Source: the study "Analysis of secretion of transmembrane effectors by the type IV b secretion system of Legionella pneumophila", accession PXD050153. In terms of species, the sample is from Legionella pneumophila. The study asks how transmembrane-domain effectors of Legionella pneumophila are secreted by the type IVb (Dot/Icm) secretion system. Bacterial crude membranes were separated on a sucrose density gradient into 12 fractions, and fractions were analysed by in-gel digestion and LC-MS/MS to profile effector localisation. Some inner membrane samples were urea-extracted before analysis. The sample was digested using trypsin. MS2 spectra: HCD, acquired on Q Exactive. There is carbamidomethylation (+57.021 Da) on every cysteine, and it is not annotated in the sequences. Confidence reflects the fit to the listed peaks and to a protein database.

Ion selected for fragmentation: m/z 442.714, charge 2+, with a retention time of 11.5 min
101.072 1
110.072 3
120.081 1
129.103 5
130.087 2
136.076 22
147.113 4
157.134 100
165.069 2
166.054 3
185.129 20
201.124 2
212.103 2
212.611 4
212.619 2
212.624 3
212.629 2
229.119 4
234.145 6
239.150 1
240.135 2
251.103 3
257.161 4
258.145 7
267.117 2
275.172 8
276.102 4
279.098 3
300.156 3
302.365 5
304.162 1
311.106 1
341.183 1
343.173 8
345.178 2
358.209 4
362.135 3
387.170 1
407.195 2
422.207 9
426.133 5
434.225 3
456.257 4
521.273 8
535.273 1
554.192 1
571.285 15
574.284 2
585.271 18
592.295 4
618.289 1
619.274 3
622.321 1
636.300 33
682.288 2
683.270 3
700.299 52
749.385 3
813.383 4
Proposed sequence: ALDYM[Oxidation]QK, 99%
Modified residues: oxidation on M5 | Chemical formula: C38H61N9O13S | Intensity explained: 79% | Cleavages seen: 6 of 6 | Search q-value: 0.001
Labelled peaks: [(157.134, "a_2"), (700.299, "y_5"), (636.300, "y_5-64"), (136.076, "immonium Y"), (185.129, "b_2"), (585.271, "y_4"), (422.207, "y_3"), (521.273, "y_4-64"), (275.172, "y_2"), (258.145, "y_2-17"), (426.133, "internal DYM[Oxidation]"), (129.103, "y_1-18"), (147.113, "y_1"), (229.119, "internal LD"), (358.209, "y_3-64"), (813.383, "y_6"), (276.102, "internal M[Oxidation]Q"), (257.161, "y_2-18"), (251.103, "internal DY-28"), (300.156, "b_3"), (279.098, "internal DY"), (683.270, "y_5-17"), (749.385, "y_6-64"), (682.288, "y_5-18"), (201.124, "internal LD-28"), (130.087, "y_1-17"), (407.195, "y_6^2"), (311.106, "internal YM[Oxidation]"), (101.072, "immonium Q"), (554.192, "internal DYM[Oxidation]Q")]